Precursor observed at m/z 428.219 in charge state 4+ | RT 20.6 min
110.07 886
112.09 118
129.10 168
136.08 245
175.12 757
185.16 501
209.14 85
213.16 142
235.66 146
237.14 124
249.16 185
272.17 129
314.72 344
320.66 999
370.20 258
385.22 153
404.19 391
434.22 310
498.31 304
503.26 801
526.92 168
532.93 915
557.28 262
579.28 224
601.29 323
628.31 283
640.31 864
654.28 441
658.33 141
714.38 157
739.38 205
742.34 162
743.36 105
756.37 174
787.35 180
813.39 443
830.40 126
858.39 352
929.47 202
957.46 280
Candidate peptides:
1. IDRLTDEGAVHVNDR	99%
Modified residues: none
Formula: C70H116N24O26
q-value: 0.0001
Species: Homo sapiens
Order taken from the database: D2-R3, L4-D6, G8-A9, N13-D14
Assignments:
| m/z | ion |
|---|---|
| 175.12 | y1 |
| 404.19 | y3 |
| 503.26 | y4 |
| 640.31 | y5 |
| 320.66 | y5++ |
| 739.38 | y6 |
| 370.20 | y6++ |
| 434.22 | y8++ |
| 532.93 | y14+++ |
| 385.22 | b3 |
| 714.38 | b6 |
| 209.14 | VH-CO internal |
| 237.14 | VH internal |
| 110.07 | imm(H) |
| 112.09 | imm(R-NH3) |

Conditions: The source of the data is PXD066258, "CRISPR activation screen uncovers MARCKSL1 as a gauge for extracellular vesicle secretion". The biological source of the sample is Homo sapiens. The proteins were cleaved with trypsin. The fragmentation method was HCD.